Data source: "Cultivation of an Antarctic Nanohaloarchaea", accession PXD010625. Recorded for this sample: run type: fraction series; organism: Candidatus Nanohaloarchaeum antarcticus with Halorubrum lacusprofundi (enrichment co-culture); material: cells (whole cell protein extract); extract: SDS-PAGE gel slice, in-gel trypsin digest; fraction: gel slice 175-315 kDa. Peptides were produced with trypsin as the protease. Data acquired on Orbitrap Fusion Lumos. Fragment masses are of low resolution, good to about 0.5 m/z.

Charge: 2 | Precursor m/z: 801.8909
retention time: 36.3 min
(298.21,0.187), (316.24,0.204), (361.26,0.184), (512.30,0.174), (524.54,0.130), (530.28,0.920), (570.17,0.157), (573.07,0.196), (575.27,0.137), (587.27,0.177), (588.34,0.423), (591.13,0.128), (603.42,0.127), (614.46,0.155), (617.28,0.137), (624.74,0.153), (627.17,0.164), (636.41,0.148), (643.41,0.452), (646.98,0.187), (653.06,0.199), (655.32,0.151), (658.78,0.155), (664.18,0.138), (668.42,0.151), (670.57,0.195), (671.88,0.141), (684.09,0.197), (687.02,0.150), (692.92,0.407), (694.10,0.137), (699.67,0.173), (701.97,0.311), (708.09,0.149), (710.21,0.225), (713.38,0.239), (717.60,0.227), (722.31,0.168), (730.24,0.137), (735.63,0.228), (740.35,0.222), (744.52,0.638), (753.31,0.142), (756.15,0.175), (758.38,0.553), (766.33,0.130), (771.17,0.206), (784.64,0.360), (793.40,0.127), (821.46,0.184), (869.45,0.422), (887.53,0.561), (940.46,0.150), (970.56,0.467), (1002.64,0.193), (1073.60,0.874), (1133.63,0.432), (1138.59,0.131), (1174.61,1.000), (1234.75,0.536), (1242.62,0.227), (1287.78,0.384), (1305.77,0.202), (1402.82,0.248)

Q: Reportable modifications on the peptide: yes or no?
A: Modifications to report: none.

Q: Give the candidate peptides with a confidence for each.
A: DSILTWEDIPGNSR (prob. 99%)

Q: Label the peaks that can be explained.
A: 643.41 (y6), 758.38 (y7), 887.53 (y8), 1073.60 (y9), 1174.61 (y10), 1287.78 (y11), 744.52 (y13++), 316.24 (b3), 298.21 (b3-H2O), 512.30 (b5-H2O or y5-H2O), 530.28 (y5 or b5)